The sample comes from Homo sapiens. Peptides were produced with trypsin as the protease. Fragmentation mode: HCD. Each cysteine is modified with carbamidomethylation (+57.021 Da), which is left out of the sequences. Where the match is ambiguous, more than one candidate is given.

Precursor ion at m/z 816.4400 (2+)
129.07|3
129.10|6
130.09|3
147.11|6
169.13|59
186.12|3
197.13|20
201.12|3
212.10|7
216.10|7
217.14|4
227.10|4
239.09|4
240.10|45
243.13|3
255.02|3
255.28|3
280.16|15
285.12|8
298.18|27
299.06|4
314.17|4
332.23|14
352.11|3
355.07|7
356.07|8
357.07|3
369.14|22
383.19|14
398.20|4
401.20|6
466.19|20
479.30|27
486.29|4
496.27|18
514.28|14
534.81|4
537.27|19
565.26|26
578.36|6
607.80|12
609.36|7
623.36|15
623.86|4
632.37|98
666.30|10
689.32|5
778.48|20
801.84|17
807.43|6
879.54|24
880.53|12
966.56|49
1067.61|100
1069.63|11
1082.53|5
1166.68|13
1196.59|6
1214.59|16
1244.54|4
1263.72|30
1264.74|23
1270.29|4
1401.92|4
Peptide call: [Gln->pyro-Glu]-QQEPVTSTSLVFGKK [probable]
Modifications: cyclisation to pyroglutamate on the N-terminus | Molecular formula: C73H118N18O24 | Share of listed intensity explained: 73% | Cleavages seen: 11 of 14 | Protein match: Nuclear pore complex protein Nup153 (NUP153, P49790) | Protein positions: 1107-1121 | Organism: Homo sapiens
Annotation: y1-H2O = 129.10, y1-NH3 = 130.09, y1 = 147.11, PV-CO internal = 169.13, GK internal = 186.12, PV internal = 197.13, VT internal = 201.12, a2 = 212.10, EP internal = 227.10, b2 = 240.10, PVT-H2O internal = 280.16, PVT internal = 298.18, y3 = 332.23, b3-NH3 = 352.11, b3 = 369.14, b4 = 466.19, y4 = 479.30, a5 = 537.27, b5 = 565.26, y5 = 578.36, y12-H2O 2+ = 623.36, y12-NH3 2+ = 623.86, y12 2+ = 632.37, y7 = 778.48, precursor-H2O 2+ = 807.43, y8 = 879.54, y9 = 966.56, y10 = 1067.61, y11 = 1166.68, y12 = 1263.72